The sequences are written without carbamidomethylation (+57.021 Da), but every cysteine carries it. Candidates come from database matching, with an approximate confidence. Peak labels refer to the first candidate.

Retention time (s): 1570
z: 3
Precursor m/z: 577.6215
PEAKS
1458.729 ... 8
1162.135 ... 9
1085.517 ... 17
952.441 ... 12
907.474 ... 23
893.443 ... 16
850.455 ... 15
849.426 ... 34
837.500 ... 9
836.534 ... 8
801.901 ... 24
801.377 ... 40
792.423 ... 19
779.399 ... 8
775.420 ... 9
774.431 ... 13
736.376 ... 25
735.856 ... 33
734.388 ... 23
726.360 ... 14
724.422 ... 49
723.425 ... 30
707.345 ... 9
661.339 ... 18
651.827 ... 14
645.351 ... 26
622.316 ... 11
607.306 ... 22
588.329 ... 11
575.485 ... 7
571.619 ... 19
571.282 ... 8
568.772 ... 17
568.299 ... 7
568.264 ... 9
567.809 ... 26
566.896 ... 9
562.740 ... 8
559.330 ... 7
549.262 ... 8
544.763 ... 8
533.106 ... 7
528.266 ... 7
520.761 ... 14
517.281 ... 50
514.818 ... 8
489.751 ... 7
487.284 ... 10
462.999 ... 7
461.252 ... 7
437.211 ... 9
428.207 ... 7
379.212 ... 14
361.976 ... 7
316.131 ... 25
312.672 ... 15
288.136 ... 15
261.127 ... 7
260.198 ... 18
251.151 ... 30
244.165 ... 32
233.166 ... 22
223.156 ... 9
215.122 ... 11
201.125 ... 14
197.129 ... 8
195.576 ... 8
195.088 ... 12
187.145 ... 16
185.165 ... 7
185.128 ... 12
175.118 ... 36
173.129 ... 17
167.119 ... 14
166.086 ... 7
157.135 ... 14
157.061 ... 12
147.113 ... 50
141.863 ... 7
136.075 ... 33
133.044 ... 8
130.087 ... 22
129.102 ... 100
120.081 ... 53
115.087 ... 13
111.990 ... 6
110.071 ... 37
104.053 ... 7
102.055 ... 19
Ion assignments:
ion	m/z
imm. E	102.055
imm. M	104.053
imm. H	110.071
imm. F	120.081
y1-H2O	129.102
y1-NH3	130.087
imm. C(cam)	133.044
y1	147.113
y2	260.198
b6++	312.672
internal LGHE	437.211
y4	517.281
y10-H2O++	544.763
precursor-H2O+++	571.282
precursor-NH3+++	571.619
b6-NH3	607.306
y6	645.351
y13++	707.345
y14++	735.856
y7	792.423
y15++	801.377
y8	849.426
b10	1085.517
Best hit: KMGLGHEQGFGAPCLK at M+1
Confidence in the match: 0.90
Mods: only the fixed ones
Chemical formula: C75H120N22O21S2
Organism: Homo sapiens
Precursor neutral mass: 1729.843 Da (M+1 peak)
Order not fixed by the main ion series: L4-H6, E7-Q8, G11-A12, P13-C14

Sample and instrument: The biological material was derived from Homo sapiens. Digested with trypsin. Fragmentation used: HCD.